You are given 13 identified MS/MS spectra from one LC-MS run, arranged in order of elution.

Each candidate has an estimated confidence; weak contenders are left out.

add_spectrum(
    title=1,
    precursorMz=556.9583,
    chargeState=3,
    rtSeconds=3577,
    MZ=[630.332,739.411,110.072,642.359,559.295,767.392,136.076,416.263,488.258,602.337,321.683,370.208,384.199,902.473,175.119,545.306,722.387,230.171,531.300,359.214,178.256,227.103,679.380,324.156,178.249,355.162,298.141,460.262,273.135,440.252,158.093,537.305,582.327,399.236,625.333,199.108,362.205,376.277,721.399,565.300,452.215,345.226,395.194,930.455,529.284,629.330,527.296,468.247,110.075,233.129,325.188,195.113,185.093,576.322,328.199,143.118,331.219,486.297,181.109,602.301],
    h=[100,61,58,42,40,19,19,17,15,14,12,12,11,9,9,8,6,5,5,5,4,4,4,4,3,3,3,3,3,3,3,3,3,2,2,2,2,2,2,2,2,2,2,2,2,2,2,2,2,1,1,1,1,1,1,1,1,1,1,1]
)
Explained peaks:
y1 +R	175.119
y3 +GI	345.226
y4 +A	416.263
y5 +E	545.306
y6 +P	642.359
y6^2	321.683
y7 +P	739.411
y7^2	370.208
y8 +Y	902.473
b1 +(tmt)-E	359.214
b2 +E	488.258
b3 +A	559.295
b4 +A	630.332
b5 +H	767.392
b5^2	384.199
b6 +Y	930.455
y1-NH3	158.093
y3-NH3	328.199
y4-NH3	399.236
y5-H2O	527.296
y6-NH3	625.333
y7-H2O	721.399
y7-NH3	722.387
a1	331.219
a2	460.262
a3	531.300
a4	602.337
int. PP	195.113
int. PE-CO	199.108
int. PE	227.103
int. PEA	298.141
int. PPE	324.156
int. PEAG	355.162
int. PPEA	395.194
int. PPEAG	452.215
int. PEAGI	468.247
int. PPEAGI	565.300
imm. H	110.072
imm. Y	136.076
intact tag	230.171
Peptide candidates: {"(tmt)-EEAAHYPPEAGIR": "confident"}

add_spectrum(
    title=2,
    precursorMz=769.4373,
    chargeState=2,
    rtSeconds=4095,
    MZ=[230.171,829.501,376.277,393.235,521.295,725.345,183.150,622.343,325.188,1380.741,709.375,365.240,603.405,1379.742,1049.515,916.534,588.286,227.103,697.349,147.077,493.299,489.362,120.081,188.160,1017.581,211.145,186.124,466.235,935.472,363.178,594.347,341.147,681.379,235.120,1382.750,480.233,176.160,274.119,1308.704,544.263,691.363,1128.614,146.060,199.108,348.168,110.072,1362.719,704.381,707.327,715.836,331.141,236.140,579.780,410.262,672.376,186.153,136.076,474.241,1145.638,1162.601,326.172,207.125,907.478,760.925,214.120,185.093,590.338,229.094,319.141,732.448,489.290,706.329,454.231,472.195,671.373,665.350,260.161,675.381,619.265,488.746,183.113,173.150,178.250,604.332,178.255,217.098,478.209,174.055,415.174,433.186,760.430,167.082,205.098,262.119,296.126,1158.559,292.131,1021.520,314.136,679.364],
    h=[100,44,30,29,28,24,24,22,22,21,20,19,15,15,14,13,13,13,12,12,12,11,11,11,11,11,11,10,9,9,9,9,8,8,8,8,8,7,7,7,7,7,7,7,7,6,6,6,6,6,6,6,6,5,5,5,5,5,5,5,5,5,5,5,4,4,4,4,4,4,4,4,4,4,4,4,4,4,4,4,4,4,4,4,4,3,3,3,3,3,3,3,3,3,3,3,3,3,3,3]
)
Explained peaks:
y1 +K(tmt)	376.277
y2 +L	489.362
y3 +N	603.405
y4 +E	732.448
y5 +P	829.501
y6 +S	916.534
y7 +T	1017.581
y8 +Q	1145.638
b1 +(tmt)-Y	393.235
b2 +Q	521.295
b3 +T	622.343
b4 +S	709.375
b6 +PE	935.472
b7 +N	1049.515
b8 +L	1162.601
y8-NH3	1128.614
b3-H2O	604.332
b4-H2O	691.363
a1	365.240
a2	493.299
a3	594.347
a4	681.379
a6	907.478
a7	1021.520
p-H2O^2	760.430
p-NH3^2	760.925
int. SPE-H2O	296.126
int. SPE	314.136
int. PEN	341.147
int. PENL	454.231
imm. Y	136.076
intact tag	230.171
Peptide candidates: {"(tmt)-YQTSPENLK(tmt)": "confident"}

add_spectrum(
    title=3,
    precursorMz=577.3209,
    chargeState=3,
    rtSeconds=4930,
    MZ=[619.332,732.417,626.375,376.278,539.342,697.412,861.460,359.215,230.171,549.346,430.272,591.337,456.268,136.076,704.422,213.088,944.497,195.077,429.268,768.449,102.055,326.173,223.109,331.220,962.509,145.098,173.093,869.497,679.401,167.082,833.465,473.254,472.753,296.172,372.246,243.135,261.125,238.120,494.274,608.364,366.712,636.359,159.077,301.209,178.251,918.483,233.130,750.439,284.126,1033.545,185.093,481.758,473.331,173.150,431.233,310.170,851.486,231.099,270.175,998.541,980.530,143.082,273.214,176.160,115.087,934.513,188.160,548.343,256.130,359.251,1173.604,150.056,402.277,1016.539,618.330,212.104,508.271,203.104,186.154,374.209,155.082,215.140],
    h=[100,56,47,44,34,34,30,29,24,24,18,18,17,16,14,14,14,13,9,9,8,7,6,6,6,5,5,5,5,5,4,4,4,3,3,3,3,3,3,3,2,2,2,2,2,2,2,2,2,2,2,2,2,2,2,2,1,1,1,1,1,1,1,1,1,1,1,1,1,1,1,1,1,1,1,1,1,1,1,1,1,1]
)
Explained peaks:
y1 +K(tmt)	376.278
y2 +Y	539.342
y2^2	270.175
y3 +S	626.375
y4 +A	697.412
y5 +A	768.449
y6 +T	869.497
y7 +E	998.541
b1 +(tmt)-E	359.215
b2 +P	456.268
b3 +Y	619.332
b4 +I	732.417
b5 +E	861.460
b6 +T	962.509
b7 +A	1033.545
y1-NH3	359.251
y3-H2O	608.364
y4-H2O	679.401
y5-H2O	750.439
y6-H2O	851.486
y7-H2O	980.530
b6-H2O	944.497
b9-H2O	1173.604
a1	331.220
a3	591.337
a4	704.422
a5	833.465
a6	934.513
int. AA-CO	115.087
int. AA	143.082
int. TA-CO	145.098
int. TA-H2O	155.082
int. AS	159.077
int. TA	173.093
int. ET-CO	203.104
int. ET-H2O	213.088
int. IE-CO	215.140
int. ET	231.099
int. PY-CO	233.130
int. IE	243.135
int. PY	261.125
int. PYI	374.209
imm. E	102.055
imm. Y	136.076
intact tag	230.171
Peptide candidates: {"(tmt)-EPYIETAASYK(tmt)": "confident"}

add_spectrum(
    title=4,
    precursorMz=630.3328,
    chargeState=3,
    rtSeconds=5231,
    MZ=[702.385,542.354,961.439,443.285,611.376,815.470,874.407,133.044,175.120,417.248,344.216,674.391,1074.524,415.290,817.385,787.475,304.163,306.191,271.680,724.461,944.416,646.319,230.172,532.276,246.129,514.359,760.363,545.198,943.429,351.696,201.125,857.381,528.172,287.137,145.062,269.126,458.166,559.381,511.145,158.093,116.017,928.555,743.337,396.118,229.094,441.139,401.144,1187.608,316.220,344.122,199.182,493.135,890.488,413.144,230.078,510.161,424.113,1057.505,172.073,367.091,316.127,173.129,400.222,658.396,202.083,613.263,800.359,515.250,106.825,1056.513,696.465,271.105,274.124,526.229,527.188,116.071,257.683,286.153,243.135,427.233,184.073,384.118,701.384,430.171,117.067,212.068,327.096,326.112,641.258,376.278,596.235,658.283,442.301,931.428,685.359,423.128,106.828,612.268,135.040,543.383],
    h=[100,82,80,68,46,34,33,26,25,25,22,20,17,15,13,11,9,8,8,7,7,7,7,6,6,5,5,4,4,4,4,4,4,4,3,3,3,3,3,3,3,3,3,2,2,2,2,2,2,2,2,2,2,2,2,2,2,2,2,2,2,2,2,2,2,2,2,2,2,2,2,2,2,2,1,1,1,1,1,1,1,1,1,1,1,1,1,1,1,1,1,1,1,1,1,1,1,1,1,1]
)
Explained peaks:
y1 +R	175.120
y2 +E	304.163
y3 +I	417.248
y4 +D	532.276
y5 +N	646.319
y6 +N	760.363
y7 +G	817.385
y8 +G	874.407
y9 +S	961.439
y10 +I	1074.524
y11 +I	1187.608
b1 +(tmt)-N	344.216
b2 +V	443.285
b3 +V	542.354
b4 +C(cam)	702.385
b5 +I	815.470
b6 +I	928.555
y1-NH3	158.093
y2-H2O	286.153
y2-NH3	287.137
y3-NH3	400.222
y4-NH3	515.250
y6-NH3	743.337
y7-NH3	800.359
y8-NH3	857.381
y9-H2O	943.429
y9-NH3	944.416
y10-H2O	1056.513
y10-NH3	1057.505
b4-NH3	685.359
a1	316.220
a2	415.290
a3	514.359
a4	674.391
a5	787.475
int. SG-CO	117.067
int. SG	145.062
int. GN	172.073
int. IS-CO	173.129
int. SGG-H2O	184.073
int. IS	201.125
int. SGG	202.083
int. NN	229.094
int. ND	230.078
int. IE	243.135
int. C(cam)I-CO	246.129
int. C(cam)I	274.124
int. SGGN	316.127
int. NND	344.122
int. GNND	401.144
imm. C(cam)	133.044
intact tag	230.172
Peptide candidates: {"(tmt)-NVVC(cam)IISGGNNDIER": "confident"}

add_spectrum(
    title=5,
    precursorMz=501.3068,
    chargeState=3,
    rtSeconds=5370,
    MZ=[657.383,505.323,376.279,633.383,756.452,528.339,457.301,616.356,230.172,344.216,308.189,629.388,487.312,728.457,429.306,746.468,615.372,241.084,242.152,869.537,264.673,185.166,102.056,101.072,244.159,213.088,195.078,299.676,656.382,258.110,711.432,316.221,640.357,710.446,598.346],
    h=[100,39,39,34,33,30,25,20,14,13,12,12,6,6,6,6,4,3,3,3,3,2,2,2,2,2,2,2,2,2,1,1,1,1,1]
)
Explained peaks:
y1 +K(tmt)	376.279
y2 +E	505.323
y3 +Q	633.383
y4 +I	746.468
b1 +(tmt)-N	344.216
b2 +L	457.301
b3 +A	528.339
b4 +E	657.383
b5 +V	756.452
b6 +I	869.537
y2-H2O	487.312
y2-H2O^2	244.159
y3-H2O	615.372
y3-NH3	616.356
y3-H2O^2	308.189
y4-H2O	728.457
b4-NH3	640.357
a1	316.221
a2	429.306
a4	629.388
int. IQ	242.152
int. QE	258.110
imm. Q	101.072
imm. E	102.056
intact tag	230.172
Peptide candidates: {"(tmt)-NLAEVIQEK(tmt)": "confident"}

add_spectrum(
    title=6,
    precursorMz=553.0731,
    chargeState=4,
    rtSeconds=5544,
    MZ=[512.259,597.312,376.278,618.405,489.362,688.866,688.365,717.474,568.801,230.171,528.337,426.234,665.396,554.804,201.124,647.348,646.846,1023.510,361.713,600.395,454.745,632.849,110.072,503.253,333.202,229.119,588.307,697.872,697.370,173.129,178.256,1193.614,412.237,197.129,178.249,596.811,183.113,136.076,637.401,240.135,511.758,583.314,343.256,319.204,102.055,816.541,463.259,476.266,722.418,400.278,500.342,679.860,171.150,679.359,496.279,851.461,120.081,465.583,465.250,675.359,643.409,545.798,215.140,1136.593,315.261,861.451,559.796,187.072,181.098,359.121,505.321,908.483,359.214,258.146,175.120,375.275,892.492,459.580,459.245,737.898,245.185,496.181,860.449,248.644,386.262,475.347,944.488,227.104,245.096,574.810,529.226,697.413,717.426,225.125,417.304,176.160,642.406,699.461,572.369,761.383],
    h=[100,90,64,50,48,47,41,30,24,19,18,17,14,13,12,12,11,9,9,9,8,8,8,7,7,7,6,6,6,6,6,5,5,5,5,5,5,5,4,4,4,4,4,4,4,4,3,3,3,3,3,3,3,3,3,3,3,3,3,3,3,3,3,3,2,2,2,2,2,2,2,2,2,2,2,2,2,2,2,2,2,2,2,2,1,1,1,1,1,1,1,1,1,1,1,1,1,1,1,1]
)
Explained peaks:
y1 +K(tmt)	376.278
y2 +L	489.362
y2^2	245.185
y3 +E	618.405
y4 +V	717.474
y5 +V	816.541
b1 +(tmt)-L	343.256
b2 +G	400.278
b3 +Q	528.337
b4 +H	665.396
b4^2	333.202
b5 +G	722.418
b5^2	361.713
b6 +E	851.461
b6^2	426.234
b7 +G	908.483
b7^2	454.745
b8 +D	1023.510
b8^2	512.259
b9 +L	1136.593
b9^2	568.801
b10 +G	1193.614
b10^2	597.312
b11^2 +V	646.846
b12^2 +T	697.370
y3-H2O	600.395
y4-H2O	699.461
b8-H2O^2	503.253
b9-H2O^2	559.796
b10-H2O^2	588.307
b12-H2O^2	688.365
b13-H2O^2	737.898
a1	315.261
a3	500.342
a4	637.401
int. VT-CO	173.129
int. VT-H2O	183.113
int. GE	187.072
int. VT	201.124
int. DL	229.119
int. GVT-H2O	240.135
int. GVT	258.146
int. GEGD	359.121
imm. E	102.055
imm. H	110.072
intact tag	230.171
b11^2 iso1	647.348
b12-H2O^2 iso1	688.866
b12^2 iso1	697.872
Peptide candidates: {"(tmt)-LGQHGEGDLGVTVVELK(tmt)": "confident"}

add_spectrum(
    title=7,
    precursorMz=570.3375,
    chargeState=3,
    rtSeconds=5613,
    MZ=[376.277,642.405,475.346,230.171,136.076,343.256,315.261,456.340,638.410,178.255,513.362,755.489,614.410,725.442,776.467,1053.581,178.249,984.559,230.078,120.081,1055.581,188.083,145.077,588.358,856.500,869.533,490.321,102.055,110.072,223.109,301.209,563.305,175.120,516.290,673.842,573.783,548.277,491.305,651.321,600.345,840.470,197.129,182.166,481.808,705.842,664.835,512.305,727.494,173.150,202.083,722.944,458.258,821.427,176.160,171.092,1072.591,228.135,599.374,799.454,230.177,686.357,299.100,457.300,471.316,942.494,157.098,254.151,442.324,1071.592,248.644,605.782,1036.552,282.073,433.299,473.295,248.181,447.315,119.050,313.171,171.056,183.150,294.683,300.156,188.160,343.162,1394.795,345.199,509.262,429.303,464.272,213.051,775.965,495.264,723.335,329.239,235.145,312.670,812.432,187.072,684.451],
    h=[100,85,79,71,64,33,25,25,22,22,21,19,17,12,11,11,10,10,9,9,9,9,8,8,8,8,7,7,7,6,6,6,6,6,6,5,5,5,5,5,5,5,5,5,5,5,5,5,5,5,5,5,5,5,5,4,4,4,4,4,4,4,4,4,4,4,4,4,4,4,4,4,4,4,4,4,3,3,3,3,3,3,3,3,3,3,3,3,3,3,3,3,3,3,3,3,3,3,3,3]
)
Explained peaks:
y1 +K(tmt)	376.277
y2 +V	475.346
y3 +Y	638.410
y4 +S	725.442
y5 +D	840.470
b1 +(tmt)-I	343.256
b2 +I	456.340
b3 +G	513.362
b4 +E	642.405
b5 +I	755.489
b6 +N	869.533
b7 +D	984.559
b8 +S	1071.592
b8-H2O	1053.581
a1	315.261
a4	614.410
a5	727.494
int. GE	187.072
int. ND-CO	202.083
int. IN	228.135
int. ND	230.078
int. IGE	300.156
int. IND	343.162
imm. E	102.055
imm. Y	136.076
intact tag	230.171
b8 iso1	1072.591
Peptide candidates: {"(tmt)-IIGEINDSYVK(tmt)": "confident"}

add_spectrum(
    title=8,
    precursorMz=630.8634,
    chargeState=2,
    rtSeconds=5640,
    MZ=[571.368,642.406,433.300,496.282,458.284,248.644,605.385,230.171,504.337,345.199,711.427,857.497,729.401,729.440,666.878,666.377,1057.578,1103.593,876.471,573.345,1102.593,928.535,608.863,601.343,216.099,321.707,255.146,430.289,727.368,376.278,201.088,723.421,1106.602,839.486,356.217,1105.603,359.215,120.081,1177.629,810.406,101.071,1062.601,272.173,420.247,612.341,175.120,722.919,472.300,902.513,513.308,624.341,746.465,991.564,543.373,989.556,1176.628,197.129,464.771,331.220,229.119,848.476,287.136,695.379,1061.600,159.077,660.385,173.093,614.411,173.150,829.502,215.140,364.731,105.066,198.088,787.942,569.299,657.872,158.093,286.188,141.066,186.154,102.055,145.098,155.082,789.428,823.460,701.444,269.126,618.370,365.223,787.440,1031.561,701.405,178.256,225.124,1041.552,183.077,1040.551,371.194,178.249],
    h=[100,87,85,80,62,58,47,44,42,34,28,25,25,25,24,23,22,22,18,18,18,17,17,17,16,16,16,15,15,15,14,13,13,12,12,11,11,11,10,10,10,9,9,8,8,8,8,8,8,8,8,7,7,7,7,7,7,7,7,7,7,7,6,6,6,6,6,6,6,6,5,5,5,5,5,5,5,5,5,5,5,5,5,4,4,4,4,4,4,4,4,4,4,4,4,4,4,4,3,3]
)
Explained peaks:
y1 +R	175.120
y2 +P	272.173
y5 +QFL	660.385
y6 +E	789.428
y7 +L	902.513
b1 +(tmt)-E	359.215
b2 +L	472.300
b3 +E	601.343
b4 +Q	729.401
b5 +F	876.471
b6 +L	989.556
y1-NH3	158.093
y2-NH3	255.146
a1	331.220
a3	573.345
a4	701.405
a5	848.476
imm. Q	101.071
imm. E	102.055
imm. F	120.081
intact tag	230.171
Peptide candidates: {"(tmt)-ELEQFLPR": "probable"}

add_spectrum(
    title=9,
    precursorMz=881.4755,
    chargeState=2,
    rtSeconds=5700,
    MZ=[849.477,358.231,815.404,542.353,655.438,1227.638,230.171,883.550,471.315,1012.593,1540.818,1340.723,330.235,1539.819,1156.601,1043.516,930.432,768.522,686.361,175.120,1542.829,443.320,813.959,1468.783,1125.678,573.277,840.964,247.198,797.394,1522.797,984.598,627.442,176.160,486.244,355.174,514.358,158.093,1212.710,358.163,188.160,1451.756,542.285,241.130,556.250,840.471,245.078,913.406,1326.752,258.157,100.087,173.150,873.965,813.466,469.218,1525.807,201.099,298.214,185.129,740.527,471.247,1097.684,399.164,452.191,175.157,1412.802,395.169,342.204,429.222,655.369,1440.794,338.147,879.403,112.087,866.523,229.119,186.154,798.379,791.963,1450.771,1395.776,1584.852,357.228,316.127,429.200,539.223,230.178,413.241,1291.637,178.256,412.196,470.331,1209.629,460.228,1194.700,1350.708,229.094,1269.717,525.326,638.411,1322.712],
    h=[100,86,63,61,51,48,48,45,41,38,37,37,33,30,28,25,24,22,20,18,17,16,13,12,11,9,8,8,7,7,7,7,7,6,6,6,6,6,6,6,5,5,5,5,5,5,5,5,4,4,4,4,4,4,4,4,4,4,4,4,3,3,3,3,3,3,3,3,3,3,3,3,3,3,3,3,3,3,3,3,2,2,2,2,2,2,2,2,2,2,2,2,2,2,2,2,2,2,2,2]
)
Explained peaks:
y1 +R	175.120
y8	879.403
y12	1291.637
b1 +(tmt)-Q	358.231
b2 +I	471.315
b3 +A	542.353
b4 +L	655.438
b5 +I	768.522
b6 +D	883.550
b7 +E	1012.593
b8 +I	1125.678
b9 +S	1212.710
b11 +GG	1326.752
b12 +N	1440.794
y1-NH3	158.093
y2-CH4SO	258.157
y4-CH4SO	429.222
y5-CH4SO	486.244
y6-CH4SO	573.277
y7-CH4SO	686.361
y8-CH4SO	815.404
y9-CH4SO	930.432
y10-CH4SO	1043.516
y11-CH4SO	1156.601
y12-CH4SO	1227.638
y13-CH4SO	1340.723
b3-NH3	525.326
b4-NH3	638.411
b6-NH3	866.523
b9-H2O	1194.700
a1	330.235
a2	443.320
a3	514.358
a4	627.442
a5	740.527
a7	984.598
a8	1097.684
a12	1412.802
p-CH4SO^2	849.477
int. GGN	229.094
int. IAL	298.214
int. SGGN	316.127
int. LID	342.204
int. IDE	358.163
int. ALID	413.241
int. LIDE	471.247
imm. R-NH3	112.087
intact tag	230.171
Peptide candidates: {"(tmt)-QIALIDEISGGNM(ox)R": "confident"}

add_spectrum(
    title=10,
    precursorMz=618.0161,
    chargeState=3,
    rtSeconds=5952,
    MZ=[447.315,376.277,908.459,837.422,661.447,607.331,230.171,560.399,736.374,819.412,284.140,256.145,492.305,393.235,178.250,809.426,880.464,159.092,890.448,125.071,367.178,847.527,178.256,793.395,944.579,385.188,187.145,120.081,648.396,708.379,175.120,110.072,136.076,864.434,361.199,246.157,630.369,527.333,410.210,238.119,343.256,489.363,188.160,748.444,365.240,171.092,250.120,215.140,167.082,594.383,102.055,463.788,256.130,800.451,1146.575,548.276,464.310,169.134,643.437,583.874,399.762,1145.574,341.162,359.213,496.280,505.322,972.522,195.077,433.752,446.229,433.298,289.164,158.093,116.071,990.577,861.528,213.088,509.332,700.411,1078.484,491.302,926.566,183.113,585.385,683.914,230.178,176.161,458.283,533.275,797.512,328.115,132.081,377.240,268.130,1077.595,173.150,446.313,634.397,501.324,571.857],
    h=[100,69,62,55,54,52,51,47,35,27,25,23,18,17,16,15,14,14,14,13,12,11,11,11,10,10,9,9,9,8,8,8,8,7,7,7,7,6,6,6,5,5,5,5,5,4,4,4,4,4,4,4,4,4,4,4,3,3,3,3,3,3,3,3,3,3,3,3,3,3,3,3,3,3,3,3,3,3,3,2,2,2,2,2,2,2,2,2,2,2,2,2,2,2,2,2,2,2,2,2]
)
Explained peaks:
y1 +K(tmt)	376.277
y2 +A	447.315
y3 +L	560.399
y4 +T	661.447
y5 +W	847.527
y6 +P	944.579
b1 +(tmt)-Y	393.235
b2 +V	492.305
b3 +D	607.331
b4 +E	736.374
b5 +T	837.422
b6 +A	908.459
y4-H2O	643.437
y6-H2O	926.566
y6-H2O^2	463.788
b5-H2O	819.412
b6-H2O	890.448
a1	365.240
a2	464.310
a4	708.379
a5	809.426
a6	880.464
int. TL-CO	187.145
int. TL	215.140
int. PW-CO	256.145
int. PW	284.140
int. PWT-H2O	367.178
int. PWT	385.188
imm. E	102.055
imm. Y	136.076
imm. W	159.092
intact tag	230.171
Peptide candidates: {"(tmt)-YVDETAPWTLAK(tmt)": "confident"}

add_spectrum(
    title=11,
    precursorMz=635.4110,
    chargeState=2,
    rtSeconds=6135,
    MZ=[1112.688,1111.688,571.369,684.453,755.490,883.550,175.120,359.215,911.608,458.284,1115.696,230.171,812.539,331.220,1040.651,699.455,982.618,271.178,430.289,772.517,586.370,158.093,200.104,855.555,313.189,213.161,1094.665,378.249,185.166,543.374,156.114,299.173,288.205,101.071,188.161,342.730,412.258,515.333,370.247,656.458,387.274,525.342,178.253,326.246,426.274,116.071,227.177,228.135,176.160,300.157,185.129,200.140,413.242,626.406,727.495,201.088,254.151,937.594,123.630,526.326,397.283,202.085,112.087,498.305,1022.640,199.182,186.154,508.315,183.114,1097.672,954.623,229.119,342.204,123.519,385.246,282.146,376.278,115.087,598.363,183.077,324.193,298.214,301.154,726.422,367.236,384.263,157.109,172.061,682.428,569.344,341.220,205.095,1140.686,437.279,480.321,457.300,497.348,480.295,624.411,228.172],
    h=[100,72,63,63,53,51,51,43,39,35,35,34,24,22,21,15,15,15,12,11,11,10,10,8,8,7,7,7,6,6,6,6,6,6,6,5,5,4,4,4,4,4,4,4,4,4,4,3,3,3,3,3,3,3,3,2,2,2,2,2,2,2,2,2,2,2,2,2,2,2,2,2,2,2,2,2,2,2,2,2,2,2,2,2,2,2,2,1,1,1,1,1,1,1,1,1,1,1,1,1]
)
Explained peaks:
y1 +R	175.120
y2 +L	288.205
y3 +V	387.274
y4 +Q	515.333
y5 +A	586.370
y6 +L	699.455
y7 +L	812.539
y8 +V	911.608
b1 +(tmt)-E	359.215
b2 +V	458.284
b3 +L	571.369
b4 +L	684.453
b5 +A	755.490
b6 +Q	883.550
b7 +V	982.618
y1-H2O	157.109
y1-NH3	158.093
y2-NH3	271.178
y3-NH3	370.247
y4-NH3	498.305
y5-NH3	569.344
y6-NH3	682.428
a1	331.220
a2	430.289
a3	543.374
a4	656.458
a5	727.495
a6	855.555
a7	954.623
p-H2O^2	626.406
int. LA	185.129
int. VL-CO	185.166
int. LL-CO	199.182
int. AQ	200.104
int. QV-CO	200.140
int. VL	213.161
int. LL	227.177
int. QV	228.135
int. LLA	298.214
int. AQV	299.173
int. LAQ	313.189
int. VLL	326.246
int. QVL	341.220
int. VLLA	397.283
int. LAQV	412.258
int. LLAQ	426.274
imm. Q	101.071
imm. R-NH3	112.087
intact tag	230.171
Peptide candidates: {"(tmt)-EVLLAQVLR": "confident"}

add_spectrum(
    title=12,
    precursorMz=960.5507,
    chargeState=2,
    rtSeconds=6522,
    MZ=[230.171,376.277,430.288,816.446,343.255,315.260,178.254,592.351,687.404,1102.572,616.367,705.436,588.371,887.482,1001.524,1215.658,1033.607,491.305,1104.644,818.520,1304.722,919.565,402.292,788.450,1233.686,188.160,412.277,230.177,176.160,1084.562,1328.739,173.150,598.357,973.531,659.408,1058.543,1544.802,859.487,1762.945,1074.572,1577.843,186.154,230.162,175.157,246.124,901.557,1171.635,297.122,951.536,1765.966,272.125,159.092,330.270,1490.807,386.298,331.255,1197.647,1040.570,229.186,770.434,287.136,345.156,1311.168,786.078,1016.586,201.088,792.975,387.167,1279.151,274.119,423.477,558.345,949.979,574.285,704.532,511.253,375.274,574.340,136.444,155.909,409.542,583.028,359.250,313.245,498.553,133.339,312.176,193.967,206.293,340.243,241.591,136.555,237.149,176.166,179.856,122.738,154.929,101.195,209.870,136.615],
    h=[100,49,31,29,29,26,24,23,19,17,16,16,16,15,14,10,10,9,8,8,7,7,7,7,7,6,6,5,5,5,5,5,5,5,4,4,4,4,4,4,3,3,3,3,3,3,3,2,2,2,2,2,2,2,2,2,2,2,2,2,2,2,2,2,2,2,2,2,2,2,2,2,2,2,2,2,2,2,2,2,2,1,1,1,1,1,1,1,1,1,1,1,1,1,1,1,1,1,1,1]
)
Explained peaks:
y1 +K(tmt)	376.277
y2 +D	491.305
y3 +T	592.351
y4 +L	705.436
y5 +L	818.520
y6 +T	919.565
y7 +N	1033.607
y8 +A	1104.644
y9 +E	1233.686
y10 +A	1304.722
y11 +W	1490.807
y12 +S	1577.843
b1 +(tmt)-I	343.255
b2 +S	430.288
b3 +W	616.367
b4 +A	687.404
b5 +E	816.446
b6 +A	887.482
b7 +N	1001.524
b8 +T	1102.572
b9 +L	1215.658
b10 +L	1328.739
b12 +TD	1544.802
y1-NH3	359.250
y3-H2O	574.340
y6-H2O	901.557
y7-NH3	1016.586
b2-H2O	412.277
b3-H2O	598.357
b8-H2O	1084.562
b9-H2O	1197.647
a1	315.260
a2	402.292
a3	588.371
a4	659.408
a5	788.450
a6	859.487
a7	973.531
a8	1074.572
p-H2O^2	951.536
int. AE	201.088
int. SW-CO	246.124
int. AEA	272.125
int. SW	274.119
int. ANT	287.136
int. SWA	345.156
int. WAE	387.167
imm. W	159.092
intact tag	230.171
Peptide candidates: {"(tmt)-ISWAEANTLLTDK(tmt)": "confident"}

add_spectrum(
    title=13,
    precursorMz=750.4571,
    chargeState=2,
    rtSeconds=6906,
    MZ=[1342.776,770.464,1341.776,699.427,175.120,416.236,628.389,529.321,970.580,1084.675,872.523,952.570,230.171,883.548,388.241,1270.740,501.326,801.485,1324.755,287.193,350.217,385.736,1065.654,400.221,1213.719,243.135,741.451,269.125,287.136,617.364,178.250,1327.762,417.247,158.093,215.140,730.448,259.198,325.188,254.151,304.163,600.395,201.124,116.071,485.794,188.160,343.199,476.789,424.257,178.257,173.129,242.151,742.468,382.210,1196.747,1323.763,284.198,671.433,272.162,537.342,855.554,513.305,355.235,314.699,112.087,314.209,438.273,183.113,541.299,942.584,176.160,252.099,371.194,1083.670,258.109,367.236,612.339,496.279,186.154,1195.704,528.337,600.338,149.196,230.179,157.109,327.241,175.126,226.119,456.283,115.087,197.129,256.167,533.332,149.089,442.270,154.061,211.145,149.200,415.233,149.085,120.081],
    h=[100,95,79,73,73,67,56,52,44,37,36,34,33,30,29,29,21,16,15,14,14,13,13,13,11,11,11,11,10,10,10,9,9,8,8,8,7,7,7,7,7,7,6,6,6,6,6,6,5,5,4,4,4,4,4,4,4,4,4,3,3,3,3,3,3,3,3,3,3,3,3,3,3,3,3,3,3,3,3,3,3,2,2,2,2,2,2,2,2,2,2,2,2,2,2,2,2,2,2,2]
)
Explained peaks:
y1 +R	175.120
y2 +E	304.163
y3 +L	417.247
y5 +SI	617.364
y6 +I	730.448
y7 +A	801.485
y8 +A	872.523
y10 +IV	1084.675
y11 +E	1213.719
b1 +(tmt)-G	287.193
b2 +E	416.236
b3 +I	529.321
b4 +V	628.389
b5 +A	699.427
b6 +A	770.464
b7 +I	883.548
b8 +S	970.580
b9 +I	1083.670
b10 +L	1196.747
y1-H2O	157.109
y1-NH3	158.093
y2-NH3	287.136
y3-NH3	400.221
y4-NH3	513.305
y5-NH3	600.338
y11-H2O	1195.704
b8-H2O	952.570
b9-H2O	1065.654
a1	259.198
a2	388.241
a3	501.326
a4	600.395
a5	671.433
a6	742.468
a7	855.554
a8	942.584
p-H2O^2	741.451
int. IS-CO	173.129
int. IS-H2O	183.113
int. IS	201.124
int. EI-CO	215.140
int. VAA	242.151
int. EI	243.135
int. AIS-H2O	254.151
int. AAI	256.167
int. AIS	272.162
int. IVA	284.198
int. ISI	314.209
int. AAIS	343.199
int. IVAA	355.235
imm. R-NH3	112.087
intact tag	230.171
Peptide candidates: {"(tmt)-GEIVAAISILER": "confident"}

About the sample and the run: The sample analysed here came from Desulfitobacterium hafniense DCB-2. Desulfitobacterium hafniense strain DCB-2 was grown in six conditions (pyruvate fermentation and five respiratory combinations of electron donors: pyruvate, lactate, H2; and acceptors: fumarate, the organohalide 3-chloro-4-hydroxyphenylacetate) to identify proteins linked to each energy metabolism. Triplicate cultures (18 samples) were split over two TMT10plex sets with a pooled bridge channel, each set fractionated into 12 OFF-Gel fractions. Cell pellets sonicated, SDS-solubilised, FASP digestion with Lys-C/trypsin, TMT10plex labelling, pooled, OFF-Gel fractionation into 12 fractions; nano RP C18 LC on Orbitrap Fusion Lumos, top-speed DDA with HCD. Experimental condition: strain: DCB-2; material: cells; extract: OFF-Gel peptide fraction; fraction: 02. Protease for the digest: trypsin. Mass spectrometer Orbitrap Fusion Lumos, fragmentation HCD.